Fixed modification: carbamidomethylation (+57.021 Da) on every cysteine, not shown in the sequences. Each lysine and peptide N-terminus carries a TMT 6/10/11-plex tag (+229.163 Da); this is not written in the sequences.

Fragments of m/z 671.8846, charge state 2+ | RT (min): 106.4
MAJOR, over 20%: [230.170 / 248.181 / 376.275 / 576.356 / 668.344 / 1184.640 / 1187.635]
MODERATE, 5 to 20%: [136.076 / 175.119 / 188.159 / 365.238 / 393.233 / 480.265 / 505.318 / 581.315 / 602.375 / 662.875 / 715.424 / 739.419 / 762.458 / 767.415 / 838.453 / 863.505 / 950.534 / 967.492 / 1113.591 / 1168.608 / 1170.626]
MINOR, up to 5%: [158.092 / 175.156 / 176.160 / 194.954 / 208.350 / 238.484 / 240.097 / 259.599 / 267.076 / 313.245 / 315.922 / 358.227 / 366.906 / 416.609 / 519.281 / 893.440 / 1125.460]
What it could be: {"YSTSVAEK": "high, 99%"}
Mods: only the fixed ones
Molecular formula: C54[13C]8H101N11[15N]2O19
Calculated mass: 1341.7546 Da
Bond coverage: 7 of 7
Taxon: Homo sapiens
Precursor neutral mass: 1341.755 Da
Order taken from the database: none
Peak assignments:
- 136.08: Imm-Y
- 230.17: cleaved tag
- 365.24: a1
- 376.28: y1
- 393.23: b1
- 480.27: b2
- 505.32: y2
- 576.36: y3
- 581.32: b3
- 662.88: precursor-H2O(2+)
- 668.34: b4
- 739.42: a5
- 762.46: y5
- 767.42: b5
- 838.45: b6
- 863.51: y6
- 950.53: y7
- 967.49: b7

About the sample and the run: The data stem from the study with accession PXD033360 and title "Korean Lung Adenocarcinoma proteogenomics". Organism: Homo sapiens. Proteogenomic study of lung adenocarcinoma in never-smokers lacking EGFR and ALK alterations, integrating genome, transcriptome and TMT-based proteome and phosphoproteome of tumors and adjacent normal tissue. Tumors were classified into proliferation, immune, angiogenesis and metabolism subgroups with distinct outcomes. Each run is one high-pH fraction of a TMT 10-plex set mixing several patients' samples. Conditions of this sample: material: lung tissue; clinical group: never-smoker lung adenocarcinoma without EGFR or ALK alteration; extract: tryptic peptides, high-pH reversed-phase fraction, global proteome; fraction: 17. For digestion, trypsin was used. These are HCD spectra acquired on Q Exactive.